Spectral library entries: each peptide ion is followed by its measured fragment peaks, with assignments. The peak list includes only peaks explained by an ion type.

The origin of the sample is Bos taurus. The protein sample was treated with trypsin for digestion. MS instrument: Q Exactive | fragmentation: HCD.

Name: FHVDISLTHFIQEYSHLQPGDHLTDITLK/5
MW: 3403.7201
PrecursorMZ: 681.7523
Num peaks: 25
147.113 219 y1
257.140 177 a2
260.198 116 y2
285.135 999 b2
384.204 185 b3
470.779 99 y8++
474.331 160 y4
525.772 103 b9++
605.330 224 y11++
660.850 127 y12-NH3++
678.151 213 parent-H2O^5
678.353 229 parent-NH3^5
678.552 232 parent-NH3^5 13C
678.754 137 parent-NH3^5 13C2
678.951 193 parent-NH3^5 13C3
690.407 349 y6
699.358 156 b6
736.717 147 y19+++
784.403 93 b13++
794.426 150 y14++
803.476 150 y7
895.458 134 b8-H2O
913.496 109 b8
931.811 110 y24+++
1209.647 198 y11
Match confidence: 0.99

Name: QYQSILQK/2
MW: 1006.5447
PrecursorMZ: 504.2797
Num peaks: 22
147.113 577 y1
257.161 175 y2-H2O
258.145 371 y2-NH3
264.134 236 a2
274.119 154 b2-H2O
275.100 201 b2-NH3
275.170 279 y2
292.129 164 b2
349.714 112 y6-H2O++
388.256 438 y3
402.177 76 b3-H2O
403.163 235 b3-NH3
489.207 135 b4-H2O
490.193 103 b4-NH3
495.275 999 parent-H2O++
501.337 133 y4
588.371 609 y5
602.292 268 b5-H2O
699.406 394 y6-NH3
715.382 243 b6-H2O
716.432 285 y6
843.433 104 b7-H2O
Match confidence: 0.99

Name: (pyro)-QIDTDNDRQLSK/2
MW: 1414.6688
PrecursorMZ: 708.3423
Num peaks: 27
147.113 438 y1
189.086 142 int(DT-CO)
197.128 215 a2
216.132 225 y2-H2O
217.081 92 int(DT)
234.144 782 y2
242.148 160 int(QL)
312.150 82 a3
340.148 120 b3
347.227 120 y3
422.212 102 y7-NH3++
430.735 505 y7++
441.195 159 b4
488.243 145 y8++
538.210 96 b5-H2O
538.771 999 y9++
596.283 224 y10++
631.385 345 y5
699.837 418 parent-NH3++
843.419 112 y7-NH3
860.446 136 y7
941.392 213 b8
958.447 90 y8-NH3
975.472 132 y8
1069.466 360 b9
1182.539 511 b10
1269.555 291 b11
Match confidence: 0.99